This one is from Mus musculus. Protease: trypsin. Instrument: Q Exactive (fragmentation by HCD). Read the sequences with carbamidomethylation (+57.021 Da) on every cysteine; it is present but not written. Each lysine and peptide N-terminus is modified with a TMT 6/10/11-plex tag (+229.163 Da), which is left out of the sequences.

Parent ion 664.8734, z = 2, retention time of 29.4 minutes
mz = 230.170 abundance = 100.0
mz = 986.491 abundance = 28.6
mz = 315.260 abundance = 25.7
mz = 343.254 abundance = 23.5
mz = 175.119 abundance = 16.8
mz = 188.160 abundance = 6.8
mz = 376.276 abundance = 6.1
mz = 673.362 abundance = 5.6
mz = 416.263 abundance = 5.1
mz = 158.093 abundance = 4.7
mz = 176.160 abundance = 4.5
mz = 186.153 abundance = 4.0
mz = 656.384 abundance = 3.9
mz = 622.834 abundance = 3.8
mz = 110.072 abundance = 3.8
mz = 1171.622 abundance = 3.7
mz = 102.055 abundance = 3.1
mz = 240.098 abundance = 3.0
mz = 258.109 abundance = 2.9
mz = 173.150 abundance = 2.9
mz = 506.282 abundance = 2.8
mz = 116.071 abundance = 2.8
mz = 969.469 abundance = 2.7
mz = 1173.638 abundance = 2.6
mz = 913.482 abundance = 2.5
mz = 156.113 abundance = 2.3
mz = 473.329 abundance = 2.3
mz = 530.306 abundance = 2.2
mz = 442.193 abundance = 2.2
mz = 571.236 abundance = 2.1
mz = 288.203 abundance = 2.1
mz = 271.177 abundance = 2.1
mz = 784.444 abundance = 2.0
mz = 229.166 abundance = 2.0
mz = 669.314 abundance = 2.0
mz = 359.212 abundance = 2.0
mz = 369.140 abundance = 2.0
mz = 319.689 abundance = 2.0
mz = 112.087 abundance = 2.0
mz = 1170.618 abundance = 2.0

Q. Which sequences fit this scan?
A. IPSEQEQLR
Certainty: 99%
Other candidates: none found

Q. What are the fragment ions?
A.
ion	m/z
Imm-E	102.06
Imm-R-NH3	112.09
y1-NH3	158.09
y1	175.12
whole tag	230.17
internal EQ-H2O	240.10
internal EQ	258.11
y2-NH3	271.18
y2	288.20
a1	315.26
b1	343.25
y3	416.26
internal PSEQ	442.19
internal PSEQE	571.24
b4	656.38
y5	673.36
b5	784.44
b6	913.48
y8-NH3	969.47
y8	986.49